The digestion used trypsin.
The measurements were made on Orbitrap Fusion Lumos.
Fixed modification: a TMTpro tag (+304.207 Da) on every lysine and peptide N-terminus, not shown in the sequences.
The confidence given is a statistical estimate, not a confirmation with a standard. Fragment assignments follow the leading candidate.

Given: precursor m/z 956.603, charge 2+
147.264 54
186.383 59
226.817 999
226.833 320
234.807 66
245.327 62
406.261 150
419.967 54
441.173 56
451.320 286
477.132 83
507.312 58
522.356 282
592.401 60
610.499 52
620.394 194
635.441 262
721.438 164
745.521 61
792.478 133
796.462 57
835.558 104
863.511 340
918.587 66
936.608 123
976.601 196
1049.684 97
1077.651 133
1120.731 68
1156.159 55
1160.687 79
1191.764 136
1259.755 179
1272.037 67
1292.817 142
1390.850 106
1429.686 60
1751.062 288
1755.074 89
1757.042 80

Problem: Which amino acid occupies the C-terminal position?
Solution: K, that is, lysine.

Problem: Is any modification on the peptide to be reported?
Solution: No modifications to list.

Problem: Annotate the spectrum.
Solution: y1 at 451.320, y2 at 522.356, y3 at 635.441, y5 at 835.558, y6 at 936.608, y7 at 1049.684, y8 at 1120.731, y9 at 1191.764, y10 at 1292.817, b1 at 406.261, b2 at 507.312, b3 at 620.394, b4 at 721.438, b5 at 792.478, b6 at 863.511, b7 at 976.601, b8 at 1077.651, b11 at 1390.850, y6-H2O at 918.587, b9-H2O at 1160.687, b10-H2O at 1259.755, a3 at 592.401

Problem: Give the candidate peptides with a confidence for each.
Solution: TTLTAAITTVLAK
Probability: 99%
Other candidates: none found

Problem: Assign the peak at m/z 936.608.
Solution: The identity of the m/z 936.608 peak is y6: the last 6 residues (TTVLAK), charge 1+.

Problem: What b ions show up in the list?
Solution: b1, b2, b3, b4, b5, b6, b7, b8 and b11.